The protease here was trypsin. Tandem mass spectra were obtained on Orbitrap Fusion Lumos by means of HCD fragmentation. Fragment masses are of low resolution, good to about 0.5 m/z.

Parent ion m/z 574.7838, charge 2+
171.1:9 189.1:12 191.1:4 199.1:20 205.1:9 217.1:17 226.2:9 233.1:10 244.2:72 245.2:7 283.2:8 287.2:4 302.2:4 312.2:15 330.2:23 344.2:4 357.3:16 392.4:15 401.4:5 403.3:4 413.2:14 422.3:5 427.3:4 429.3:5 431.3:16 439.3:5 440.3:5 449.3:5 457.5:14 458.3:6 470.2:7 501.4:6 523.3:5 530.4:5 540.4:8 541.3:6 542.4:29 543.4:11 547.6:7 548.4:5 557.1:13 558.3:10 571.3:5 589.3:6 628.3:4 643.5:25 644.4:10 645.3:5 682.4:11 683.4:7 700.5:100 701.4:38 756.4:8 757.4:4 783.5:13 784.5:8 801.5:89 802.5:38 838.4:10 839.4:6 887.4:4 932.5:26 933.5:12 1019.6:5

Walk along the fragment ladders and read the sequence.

From precursor m/z 574.7838 and charge 2+, the neutral mass comes to 1147.553 Da.

The y series is read from the C-terminus and starts from water plus a proton (19.018):
y2 244.2: +225.2 = a gap that may be K/Q + P (this step gives no order)
y3 357.3: +113.1 = L/I
y5 542.4: +185.1 = a gap that may be A + N, or G + K/Q (this step gives no order)
y6 643.5: +101.1 = T
y7 700.5: +57.0 = G
y8 801.5: +101.0 = T
y9 932.5: +131.0 = M
y10 1019.6: +87.1 = S
Last y -> MH+ (whole peptide): 129.0 = E

For the b series, read from the N-terminus and start from a proton (1.007):
b2 217.1: +216.1 = a gap that may be C + L/I, or D + T, or E + S (this step gives no order)
b4 449.3: +232.2 = a gap that may be C + E, or M + T (this step gives no order)

Combined: ESMTGT[gap 185.1]L[gap 225.2]. These steps give only the mass of each gap. Each L may be isoleucine.

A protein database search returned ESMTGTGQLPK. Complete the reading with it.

GQ weighs 185.080, for the gap of 185.1.
PK weighs 225.148, for the gap of 225.2.
Total: 1147.554 Da calculated, 1147.553 Da from the precursor.

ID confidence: 0.99
Labelled peaks:
- 189.1: a2
- 199.1: b2-H2O
- 217.1: b2
- 226.2: y2-H2O
- 244.2: y2
- 330.2: b3-H2O
- 357.3: y3
- 392.4: y8-H2O++
- 401.4: y8++
- 431.3: b4-H2O
- 449.3: b4
- 542.4: y5
- 543.4: y5 isotope
- 589.3: b6-H2O
- 643.5: y6
- 644.4: y6 isotope
- 682.4: y7-H2O
- 700.5: y7
- 701.4: y7 isotope
- 783.5: y8-H2O
- 801.5: y8
- 802.5: y8 isotope
- 887.4: b9-H2O
- 932.5: y9
- 933.5: y9 isotope
- 1019.6: y10